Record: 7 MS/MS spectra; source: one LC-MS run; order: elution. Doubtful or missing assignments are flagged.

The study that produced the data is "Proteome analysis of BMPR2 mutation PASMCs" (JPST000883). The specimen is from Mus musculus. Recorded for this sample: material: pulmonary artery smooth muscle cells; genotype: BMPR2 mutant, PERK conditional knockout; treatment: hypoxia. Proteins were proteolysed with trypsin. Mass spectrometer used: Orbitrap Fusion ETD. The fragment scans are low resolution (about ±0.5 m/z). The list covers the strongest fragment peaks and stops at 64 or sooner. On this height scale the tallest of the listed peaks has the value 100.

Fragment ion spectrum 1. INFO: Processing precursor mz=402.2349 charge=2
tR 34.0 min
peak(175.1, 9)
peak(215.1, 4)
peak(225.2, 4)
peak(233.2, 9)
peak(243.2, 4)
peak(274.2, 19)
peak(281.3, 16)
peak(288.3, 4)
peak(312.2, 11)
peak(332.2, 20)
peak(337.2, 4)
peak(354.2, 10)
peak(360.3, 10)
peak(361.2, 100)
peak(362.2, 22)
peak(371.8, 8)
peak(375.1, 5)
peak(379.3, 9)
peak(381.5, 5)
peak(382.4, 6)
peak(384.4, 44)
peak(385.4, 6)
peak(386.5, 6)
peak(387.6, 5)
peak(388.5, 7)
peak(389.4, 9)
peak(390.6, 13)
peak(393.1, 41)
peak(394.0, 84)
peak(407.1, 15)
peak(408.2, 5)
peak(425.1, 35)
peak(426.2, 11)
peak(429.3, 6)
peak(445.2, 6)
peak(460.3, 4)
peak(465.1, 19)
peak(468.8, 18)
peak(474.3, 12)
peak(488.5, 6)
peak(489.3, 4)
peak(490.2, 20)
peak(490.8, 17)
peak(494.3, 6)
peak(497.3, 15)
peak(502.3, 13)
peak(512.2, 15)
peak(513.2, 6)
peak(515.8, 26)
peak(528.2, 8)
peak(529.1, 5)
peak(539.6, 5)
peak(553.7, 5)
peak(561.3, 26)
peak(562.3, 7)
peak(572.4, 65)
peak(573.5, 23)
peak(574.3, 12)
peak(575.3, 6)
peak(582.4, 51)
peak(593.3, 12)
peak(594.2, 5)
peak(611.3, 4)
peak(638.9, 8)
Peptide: ELSLSVR
Posterior probability: 85%
Alternatives: none in contention
Intensity explained: 35%
Cleavages seen: 5 of 6
Taxon: Mus musculus
Order not shown by the fragments: E1-L2
Matched peaks:
361.2  y3
393.1  parent-H2O^2
425.1  b4-H2O
561.3  y5
362.2  y3 isotope
274.2  y2
281.3  y5^2
512.2  b5-H2O
474.3  y4
426.2  b4-H2O isotope
312.2  b3-H2O
175.1  y1
562.3  y5 isotope
513.2  b5-H2O isotope
215.1  a2
611.3  b6-H2O
225.2  b2-H2O
243.2  b2

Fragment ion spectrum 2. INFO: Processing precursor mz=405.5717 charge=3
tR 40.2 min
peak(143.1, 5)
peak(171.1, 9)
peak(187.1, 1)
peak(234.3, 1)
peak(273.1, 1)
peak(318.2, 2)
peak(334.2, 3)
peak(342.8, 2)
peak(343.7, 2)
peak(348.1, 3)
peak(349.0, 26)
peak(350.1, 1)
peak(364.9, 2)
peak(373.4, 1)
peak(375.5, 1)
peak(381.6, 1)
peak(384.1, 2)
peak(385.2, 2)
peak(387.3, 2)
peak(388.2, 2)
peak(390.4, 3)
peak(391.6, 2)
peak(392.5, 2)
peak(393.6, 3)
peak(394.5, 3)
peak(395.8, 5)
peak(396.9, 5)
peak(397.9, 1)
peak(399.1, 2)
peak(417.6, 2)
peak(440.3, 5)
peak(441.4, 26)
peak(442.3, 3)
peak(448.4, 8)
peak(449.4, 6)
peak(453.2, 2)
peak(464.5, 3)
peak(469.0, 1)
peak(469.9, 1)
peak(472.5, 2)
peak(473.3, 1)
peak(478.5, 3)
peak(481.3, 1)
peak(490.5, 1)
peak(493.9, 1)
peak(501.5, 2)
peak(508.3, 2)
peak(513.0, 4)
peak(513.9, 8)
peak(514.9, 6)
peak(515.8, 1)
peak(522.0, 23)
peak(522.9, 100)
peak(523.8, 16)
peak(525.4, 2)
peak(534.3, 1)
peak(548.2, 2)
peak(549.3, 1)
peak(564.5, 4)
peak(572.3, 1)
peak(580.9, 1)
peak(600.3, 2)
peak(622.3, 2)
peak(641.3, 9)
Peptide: not identified

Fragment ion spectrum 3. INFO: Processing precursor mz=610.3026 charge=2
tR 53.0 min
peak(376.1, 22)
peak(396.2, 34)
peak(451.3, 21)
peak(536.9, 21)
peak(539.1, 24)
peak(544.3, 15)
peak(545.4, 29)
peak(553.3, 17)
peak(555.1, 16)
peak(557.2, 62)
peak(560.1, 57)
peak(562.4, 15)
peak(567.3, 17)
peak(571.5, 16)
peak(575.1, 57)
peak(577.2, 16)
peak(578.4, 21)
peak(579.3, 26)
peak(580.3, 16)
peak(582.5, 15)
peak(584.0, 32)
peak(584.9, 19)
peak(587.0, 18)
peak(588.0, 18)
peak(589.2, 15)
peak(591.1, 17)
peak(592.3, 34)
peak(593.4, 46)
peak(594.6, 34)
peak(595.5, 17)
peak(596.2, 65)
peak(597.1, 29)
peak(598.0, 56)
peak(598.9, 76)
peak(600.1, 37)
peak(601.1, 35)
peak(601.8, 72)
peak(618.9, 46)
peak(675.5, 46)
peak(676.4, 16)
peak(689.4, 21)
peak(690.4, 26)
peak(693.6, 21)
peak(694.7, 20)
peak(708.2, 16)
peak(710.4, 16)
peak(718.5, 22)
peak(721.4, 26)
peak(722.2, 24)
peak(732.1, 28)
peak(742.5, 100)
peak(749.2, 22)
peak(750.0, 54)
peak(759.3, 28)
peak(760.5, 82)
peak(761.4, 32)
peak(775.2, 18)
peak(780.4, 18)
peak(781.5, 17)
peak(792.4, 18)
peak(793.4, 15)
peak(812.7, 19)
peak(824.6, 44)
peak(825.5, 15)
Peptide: no reliable match

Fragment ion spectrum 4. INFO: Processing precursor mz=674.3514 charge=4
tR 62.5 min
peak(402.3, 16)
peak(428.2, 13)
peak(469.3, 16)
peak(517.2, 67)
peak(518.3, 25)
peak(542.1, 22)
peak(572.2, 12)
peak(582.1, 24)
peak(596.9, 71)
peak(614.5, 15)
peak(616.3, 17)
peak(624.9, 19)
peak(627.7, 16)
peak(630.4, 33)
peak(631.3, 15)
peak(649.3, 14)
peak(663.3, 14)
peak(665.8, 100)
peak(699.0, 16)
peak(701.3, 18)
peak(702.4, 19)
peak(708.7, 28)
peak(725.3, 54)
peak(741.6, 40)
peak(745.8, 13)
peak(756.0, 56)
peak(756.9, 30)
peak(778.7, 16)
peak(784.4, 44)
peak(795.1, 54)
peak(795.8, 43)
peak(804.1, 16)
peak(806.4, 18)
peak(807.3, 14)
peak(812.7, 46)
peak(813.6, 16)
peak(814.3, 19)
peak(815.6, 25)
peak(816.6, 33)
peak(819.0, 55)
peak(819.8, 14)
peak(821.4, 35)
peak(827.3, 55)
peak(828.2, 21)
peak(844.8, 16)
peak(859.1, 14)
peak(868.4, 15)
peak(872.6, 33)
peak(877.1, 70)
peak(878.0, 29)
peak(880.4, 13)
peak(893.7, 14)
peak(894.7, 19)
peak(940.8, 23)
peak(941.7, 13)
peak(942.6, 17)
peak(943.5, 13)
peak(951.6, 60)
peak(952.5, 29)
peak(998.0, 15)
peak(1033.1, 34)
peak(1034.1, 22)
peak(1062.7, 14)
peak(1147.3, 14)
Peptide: unassigned

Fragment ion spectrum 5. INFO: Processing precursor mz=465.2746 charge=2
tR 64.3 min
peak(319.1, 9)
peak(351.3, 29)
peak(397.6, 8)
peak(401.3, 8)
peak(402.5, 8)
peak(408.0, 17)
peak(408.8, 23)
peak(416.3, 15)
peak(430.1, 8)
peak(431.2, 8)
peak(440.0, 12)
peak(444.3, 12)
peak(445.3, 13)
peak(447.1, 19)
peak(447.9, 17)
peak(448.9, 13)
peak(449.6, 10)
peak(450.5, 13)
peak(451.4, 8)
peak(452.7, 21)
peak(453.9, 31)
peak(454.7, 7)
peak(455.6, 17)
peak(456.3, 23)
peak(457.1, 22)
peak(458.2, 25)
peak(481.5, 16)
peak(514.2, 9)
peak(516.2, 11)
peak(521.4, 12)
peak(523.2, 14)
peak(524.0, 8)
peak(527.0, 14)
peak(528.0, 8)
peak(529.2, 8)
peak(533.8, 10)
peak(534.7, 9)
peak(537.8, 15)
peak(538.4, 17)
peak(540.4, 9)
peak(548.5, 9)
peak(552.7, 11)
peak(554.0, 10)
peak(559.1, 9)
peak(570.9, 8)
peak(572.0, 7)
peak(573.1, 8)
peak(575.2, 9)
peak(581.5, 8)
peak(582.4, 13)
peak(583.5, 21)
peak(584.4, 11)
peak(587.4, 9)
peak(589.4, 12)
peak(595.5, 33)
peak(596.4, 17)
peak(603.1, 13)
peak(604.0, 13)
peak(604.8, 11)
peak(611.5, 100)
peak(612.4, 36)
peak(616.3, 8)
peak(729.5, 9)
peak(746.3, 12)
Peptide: unassigned

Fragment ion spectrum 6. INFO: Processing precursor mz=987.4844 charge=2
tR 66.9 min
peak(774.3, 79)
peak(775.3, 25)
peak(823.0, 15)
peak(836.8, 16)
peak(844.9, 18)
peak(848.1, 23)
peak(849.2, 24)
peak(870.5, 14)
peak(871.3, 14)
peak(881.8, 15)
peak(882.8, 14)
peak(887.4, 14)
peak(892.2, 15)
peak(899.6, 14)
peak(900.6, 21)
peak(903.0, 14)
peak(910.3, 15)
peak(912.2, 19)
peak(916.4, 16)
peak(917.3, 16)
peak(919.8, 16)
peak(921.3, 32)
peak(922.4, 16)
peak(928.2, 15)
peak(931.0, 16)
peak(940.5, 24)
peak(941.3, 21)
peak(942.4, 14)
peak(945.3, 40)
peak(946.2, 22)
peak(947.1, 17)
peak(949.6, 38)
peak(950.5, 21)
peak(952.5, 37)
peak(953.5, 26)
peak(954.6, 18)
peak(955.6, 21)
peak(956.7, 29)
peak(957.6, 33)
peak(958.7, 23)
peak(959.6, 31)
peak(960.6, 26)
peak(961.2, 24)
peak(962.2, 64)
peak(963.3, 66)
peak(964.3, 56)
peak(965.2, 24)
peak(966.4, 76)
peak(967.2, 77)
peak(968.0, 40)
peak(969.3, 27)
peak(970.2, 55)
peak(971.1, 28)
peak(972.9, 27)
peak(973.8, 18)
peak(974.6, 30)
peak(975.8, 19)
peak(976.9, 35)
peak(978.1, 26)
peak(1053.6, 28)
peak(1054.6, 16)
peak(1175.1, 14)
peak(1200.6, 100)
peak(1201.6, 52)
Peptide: unidentified

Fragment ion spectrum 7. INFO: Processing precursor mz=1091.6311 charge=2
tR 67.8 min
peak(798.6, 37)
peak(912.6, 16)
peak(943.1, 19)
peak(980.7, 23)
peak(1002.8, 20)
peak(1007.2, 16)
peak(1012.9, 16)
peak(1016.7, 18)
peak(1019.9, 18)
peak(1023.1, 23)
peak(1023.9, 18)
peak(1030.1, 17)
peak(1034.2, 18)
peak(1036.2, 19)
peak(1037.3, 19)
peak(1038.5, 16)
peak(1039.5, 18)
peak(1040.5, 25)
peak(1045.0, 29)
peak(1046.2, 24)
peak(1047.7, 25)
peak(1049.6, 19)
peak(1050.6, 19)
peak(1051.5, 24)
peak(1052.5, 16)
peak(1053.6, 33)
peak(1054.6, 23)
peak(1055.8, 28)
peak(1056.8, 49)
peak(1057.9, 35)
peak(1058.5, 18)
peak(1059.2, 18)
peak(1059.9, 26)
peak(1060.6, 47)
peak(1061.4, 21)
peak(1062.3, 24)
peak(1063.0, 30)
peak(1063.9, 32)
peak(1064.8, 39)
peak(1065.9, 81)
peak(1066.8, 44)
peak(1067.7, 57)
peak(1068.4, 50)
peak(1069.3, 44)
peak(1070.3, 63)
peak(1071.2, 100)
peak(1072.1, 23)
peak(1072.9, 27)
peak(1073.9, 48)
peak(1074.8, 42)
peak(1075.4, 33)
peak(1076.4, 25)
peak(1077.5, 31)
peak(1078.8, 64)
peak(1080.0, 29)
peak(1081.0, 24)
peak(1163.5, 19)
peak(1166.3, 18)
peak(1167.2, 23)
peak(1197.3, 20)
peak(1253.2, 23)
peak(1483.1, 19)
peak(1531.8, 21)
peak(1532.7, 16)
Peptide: no reliable match